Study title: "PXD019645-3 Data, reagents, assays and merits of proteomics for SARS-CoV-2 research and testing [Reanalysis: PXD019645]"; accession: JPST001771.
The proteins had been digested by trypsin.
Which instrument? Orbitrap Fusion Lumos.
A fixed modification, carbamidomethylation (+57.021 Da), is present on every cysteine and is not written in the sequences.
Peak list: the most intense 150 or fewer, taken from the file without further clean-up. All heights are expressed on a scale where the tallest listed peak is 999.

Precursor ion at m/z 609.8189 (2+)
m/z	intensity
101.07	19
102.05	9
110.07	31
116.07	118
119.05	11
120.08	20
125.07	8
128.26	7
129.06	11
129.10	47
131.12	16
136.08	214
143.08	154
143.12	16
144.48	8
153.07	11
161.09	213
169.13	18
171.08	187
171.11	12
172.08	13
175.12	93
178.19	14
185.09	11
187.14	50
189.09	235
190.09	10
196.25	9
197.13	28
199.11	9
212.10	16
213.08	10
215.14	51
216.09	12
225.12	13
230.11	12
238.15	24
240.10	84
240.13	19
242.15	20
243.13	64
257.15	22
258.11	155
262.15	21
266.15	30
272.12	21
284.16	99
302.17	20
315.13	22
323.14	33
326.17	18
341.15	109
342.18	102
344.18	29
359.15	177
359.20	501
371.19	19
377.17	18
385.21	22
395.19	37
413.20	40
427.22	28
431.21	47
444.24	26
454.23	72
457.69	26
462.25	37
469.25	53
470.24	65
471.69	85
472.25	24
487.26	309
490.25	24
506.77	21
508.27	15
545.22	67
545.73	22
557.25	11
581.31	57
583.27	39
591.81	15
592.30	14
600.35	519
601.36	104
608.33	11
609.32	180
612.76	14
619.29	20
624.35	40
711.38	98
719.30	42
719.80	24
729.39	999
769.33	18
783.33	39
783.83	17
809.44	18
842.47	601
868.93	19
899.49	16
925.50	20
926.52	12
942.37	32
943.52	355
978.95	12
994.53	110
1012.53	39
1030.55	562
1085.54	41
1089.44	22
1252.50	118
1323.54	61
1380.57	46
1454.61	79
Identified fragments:
175.12 → y1
262.15 → y2
359.20 → y3
487.26 → y4
600.35 → y5
729.39 → y6
842.47 → y7
943.52 → y8
1030.55 → y9
189.09 → b2
377.17 → b4
490.25 → b5
619.29 → b6
342.18 → y3-NH3
469.25 → y4-H2O
470.24 → y4-NH3
711.38 → y6-H2O
925.50 → y8-H2O
1012.53 → y9-H2O
506.77 → y9-H2O++
171.08 → b2-H2O
258.11 → b3-H2O
359.15 → b4-H2O
161.09 → a2
462.25 → a5
185.09 → internal PS
187.14 → internal TL-CO
197.13 → internal TL-H2O
215.14 → internal TL
225.12 → internal LE-H2O
242.15 → internal IQ
243.13 → internal LE
284.16 → internal STL-H2O
302.17 → internal STL
326.17 → internal TLE-H2O
344.18 → internal TLE
371.19 → internal EIQ
431.21 → internal STLE
101.07 → Imm-Q
102.05 → Imm-E
172.08 → b2-H2O isotope
190.09 → b2 isotope
Peptide matches:
* STSTLEIQPSR	0.99
Calculated mass: 1217.6252 Da; Explained intensity: 68%; Backbone bonds with an ion: 9 of 10